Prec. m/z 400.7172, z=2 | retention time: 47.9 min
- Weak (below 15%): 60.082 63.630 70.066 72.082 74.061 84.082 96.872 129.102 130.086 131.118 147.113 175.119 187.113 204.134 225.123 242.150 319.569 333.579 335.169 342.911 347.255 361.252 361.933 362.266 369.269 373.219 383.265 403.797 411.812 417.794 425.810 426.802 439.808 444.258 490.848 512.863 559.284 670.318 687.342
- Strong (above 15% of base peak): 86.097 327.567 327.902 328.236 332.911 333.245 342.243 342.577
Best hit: LQDAPTR, 85%; else other, 15%
Modified residues: none
Theoretical neutral mass: 799.4188 Da
Bonds covered: 5 of 6
Termini: one end was not made by the enzyme
Interpreted peaks: 86.097 = imm(L/I); 559.284 = y5; 444.258 = y4; 335.169 = y6-H2O++; 242.150 = b2; 373.219 = y3; 175.119 = y1; 225.123 = b2-NH3; 70.066 = imm(P); 670.318 = y6-NH3; 687.342 = y6; 74.061 = imm(T)

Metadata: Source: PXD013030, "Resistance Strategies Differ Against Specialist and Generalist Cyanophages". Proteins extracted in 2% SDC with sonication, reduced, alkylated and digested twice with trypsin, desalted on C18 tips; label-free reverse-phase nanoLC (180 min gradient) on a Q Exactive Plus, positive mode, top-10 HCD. Peptides were generated by digestion with trypsin. MS/MS fragmentation: HCD.